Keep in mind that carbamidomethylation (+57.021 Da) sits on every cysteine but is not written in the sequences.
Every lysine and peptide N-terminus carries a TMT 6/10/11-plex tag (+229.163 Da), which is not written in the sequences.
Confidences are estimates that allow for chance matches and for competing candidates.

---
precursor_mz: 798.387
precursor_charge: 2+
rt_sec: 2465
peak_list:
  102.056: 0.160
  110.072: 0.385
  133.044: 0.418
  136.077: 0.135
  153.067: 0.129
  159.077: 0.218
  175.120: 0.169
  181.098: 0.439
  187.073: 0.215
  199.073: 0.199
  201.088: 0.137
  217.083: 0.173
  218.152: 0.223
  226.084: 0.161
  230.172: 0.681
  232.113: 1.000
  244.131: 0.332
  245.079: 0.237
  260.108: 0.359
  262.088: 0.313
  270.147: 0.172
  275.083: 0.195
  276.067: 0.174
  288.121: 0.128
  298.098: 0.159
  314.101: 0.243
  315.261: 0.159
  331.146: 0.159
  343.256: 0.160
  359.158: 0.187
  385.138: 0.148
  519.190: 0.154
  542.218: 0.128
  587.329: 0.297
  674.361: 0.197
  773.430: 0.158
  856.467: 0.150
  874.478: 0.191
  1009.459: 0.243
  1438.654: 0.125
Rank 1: LEDSVTYHCSR [secure]
Chemical formula: C64[13C]4H107N18[15N]O23S
Calculated mass: 1594.7612 Da
Share of listed intensity explained: 38%
Protein's organism: Homo sapiens
Measured neutral mass: 1594.759 Da
Stretches of unproven order: E2-D3, Y7-S10
Annotated peaks:
102.056,imm(E)
110.072,imm(H)
133.044,imm(C(cam))
136.077,imm(Y)
175.120,y1
230.172,tag ion
315.261,a1
343.256,b1
542.218,y4-NH3
587.329,b3
674.361,b4
773.430,b5
856.467,b6-H2O
874.478,b6
1009.459,y8

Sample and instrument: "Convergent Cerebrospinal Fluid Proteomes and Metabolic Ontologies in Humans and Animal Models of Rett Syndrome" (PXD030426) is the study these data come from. Species in the dataset: Homo sapiens and Rattus norvegicus. Peptides were generated by digestion with trypsin. Spectra were recorded on Orbitrap Fusion Lumos using HCD fragmentation.